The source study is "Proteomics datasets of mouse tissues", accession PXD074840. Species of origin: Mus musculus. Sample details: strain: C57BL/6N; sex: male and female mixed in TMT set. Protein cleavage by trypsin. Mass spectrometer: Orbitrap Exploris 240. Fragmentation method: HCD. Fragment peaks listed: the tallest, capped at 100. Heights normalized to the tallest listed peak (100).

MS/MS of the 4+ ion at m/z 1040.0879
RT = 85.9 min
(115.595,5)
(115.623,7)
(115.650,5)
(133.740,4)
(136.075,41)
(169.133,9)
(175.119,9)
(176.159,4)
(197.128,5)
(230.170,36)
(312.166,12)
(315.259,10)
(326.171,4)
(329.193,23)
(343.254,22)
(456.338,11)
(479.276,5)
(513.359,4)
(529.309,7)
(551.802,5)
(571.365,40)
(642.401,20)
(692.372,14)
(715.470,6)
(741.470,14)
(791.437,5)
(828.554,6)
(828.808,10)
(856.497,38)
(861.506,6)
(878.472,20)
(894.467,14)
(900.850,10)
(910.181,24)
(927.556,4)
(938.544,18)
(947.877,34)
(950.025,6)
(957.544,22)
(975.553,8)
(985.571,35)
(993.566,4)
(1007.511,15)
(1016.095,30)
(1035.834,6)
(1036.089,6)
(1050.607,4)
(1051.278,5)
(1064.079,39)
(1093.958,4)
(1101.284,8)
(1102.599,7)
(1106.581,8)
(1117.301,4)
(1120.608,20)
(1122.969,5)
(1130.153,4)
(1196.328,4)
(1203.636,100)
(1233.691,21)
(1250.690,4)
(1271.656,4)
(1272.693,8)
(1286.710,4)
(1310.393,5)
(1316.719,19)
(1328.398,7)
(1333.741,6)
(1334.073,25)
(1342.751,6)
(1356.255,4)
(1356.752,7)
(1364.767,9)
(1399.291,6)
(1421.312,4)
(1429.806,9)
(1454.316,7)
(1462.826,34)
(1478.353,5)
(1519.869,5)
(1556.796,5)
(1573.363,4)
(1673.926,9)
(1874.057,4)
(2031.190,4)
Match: [+229.1629]-LLDAVDTYIPVPTRDLDK[+229.1629]PFLLPVESVYSIPGR
How sure: 99%
Formula: C188[13C]8H312N42[15N]2O54 | Monoisotopic mass: 4156.3230 Da | Mass error: -0.1 ppm | Bonds covered: 24 of 32 | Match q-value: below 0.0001 | Protein match: Elongation factor Tu, mitochondrial (Tufm, Q8BFR5) | Protein positions: 239-271 | Residues whose order the peaks leave open: P10-V11, P12-D15, L16-D17, P19-F20, S29-I30, P31-G32
Peaks accounted for:
175.12  y1
329.19  y3
529.31  y5
692.37  y6
791.44  y7
878.47  y8
1007.51  y9
1106.58  y10
1203.64  y11
1316.72  y12
1673.93  y15
2031.19  y16
1016.10  y16^2+
1130.15  y18^2+
1462.83  y24^2+
975.55  y24^3+
1101.28  y27^3+
1196.33  y30^3+
343.25  b1
456.34  b2
571.37  b3
642.40  b4
741.47  b5
856.50  b6
957.54  b7
1120.61  b8
1233.69  b9
1429.81  b11
950.03  b15^2+
1064.08  b17^2+
828.81  b18^3+
1364.77  b20^2+
910.18  b20^3+
1421.31  b21^2+
947.88  b21^3+
985.57  b22^3+
1093.96  b25^3+
1122.97  b26^3+
1328.40  b32^3+
312.17  y3-NH3
1454.32  y24-NH3^2+
1102.60  b8-H2O
1356.26  b20-NH3^2+
315.26  a1
1035.83  precursor-NH3^4+
169.13  internal-PV-CO
197.13  internal-PV
326.17  internal-PVE
715.47  internal-K[+229.1629]PFL
136.08  imm. Y
230.17  whole tag
1036.09  precursor-NH3^4+ 13C
1356.75  b20-NH3^2+ 13C